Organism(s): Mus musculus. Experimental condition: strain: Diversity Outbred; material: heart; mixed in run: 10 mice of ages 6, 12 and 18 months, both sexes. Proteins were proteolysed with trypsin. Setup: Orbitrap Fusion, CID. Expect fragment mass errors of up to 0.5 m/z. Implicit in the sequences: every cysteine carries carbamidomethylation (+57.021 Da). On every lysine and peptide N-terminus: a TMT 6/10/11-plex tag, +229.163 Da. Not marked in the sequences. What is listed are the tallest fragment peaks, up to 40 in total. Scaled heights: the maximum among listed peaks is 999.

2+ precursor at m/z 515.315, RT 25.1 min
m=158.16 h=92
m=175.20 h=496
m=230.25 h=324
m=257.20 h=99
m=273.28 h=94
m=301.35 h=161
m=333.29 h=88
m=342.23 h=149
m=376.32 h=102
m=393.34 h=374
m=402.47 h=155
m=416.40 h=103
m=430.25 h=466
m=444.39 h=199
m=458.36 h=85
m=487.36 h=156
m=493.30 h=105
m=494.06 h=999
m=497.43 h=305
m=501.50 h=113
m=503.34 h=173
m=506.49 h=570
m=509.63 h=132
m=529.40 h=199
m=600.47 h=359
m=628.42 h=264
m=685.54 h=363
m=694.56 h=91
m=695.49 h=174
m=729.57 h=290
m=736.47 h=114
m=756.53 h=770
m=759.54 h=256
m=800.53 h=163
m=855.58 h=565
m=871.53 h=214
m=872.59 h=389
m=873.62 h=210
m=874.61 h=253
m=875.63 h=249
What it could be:
#1 AEVVGAVR [confident]
Mods: only the fixed ones | Calculated mass: 1028.6181 Da | Matched intensity: 48% | Bond coverage: 7 of 7 | Source protein: Inositol 1,4,5-triphosphate receptor associated 1 (Irag1, Q9WUX5) | Protein positions: 603-610 | Protein's organism: Mus musculus | Observed mass: 1028.615 Da | Stretches of unproven order: none
Peaks accounted for:
m=158.16 h=92 "y1-NH3+"
m=175.20 h=496 "y1+"
m=230.25 h=324 "unassigned"
m=257.20 h=99 "y2-NH3+"
m=273.28 h=94 "a1+"
m=301.35 h=161 "b1+"
m=333.29 h=88 "unassigned"
m=342.23 h=149 "unassigned"
m=376.32 h=102 "unassigned"
m=393.34 h=374 "unassigned"
m=402.47 h=155 "y4+ or a2+"
m=416.40 h=103 "unassigned"
m=430.25 h=466 "b2+"
m=444.39 h=199 "unassigned"
m=458.36 h=85 "unassigned"
m=487.36 h=156 "unassigned"
m=493.30 h=105 "unassigned"
m=494.06 h=999 "unassigned"
m=497.43 h=305 "unassigned"
m=501.50 h=113 "a3+ or y5+"
m=503.34 h=173 "unassigned"
m=506.49 h=570 "precursor-H2O++"
m=509.63 h=132 "unassigned"
m=529.40 h=199 "b3+"
m=600.47 h=359 "y6+"
m=628.42 h=264 "b4+"
m=685.54 h=363 "b5+"
m=694.56 h=91 "unassigned"
m=695.49 h=174 "unassigned"
m=729.57 h=290 "y7+"
m=736.47 h=114 "unassigned"
m=756.53 h=770 "b6+"
m=759.54 h=256 "unassigned"
m=800.53 h=163 "unassigned"
m=855.58 h=565 "b7+"
m=871.53 h=214 "unassigned"
m=872.59 h=389 "unassigned"
m=873.62 h=210 "unassigned"
m=874.61 h=253 "unassigned"
m=875.63 h=249 "unassigned"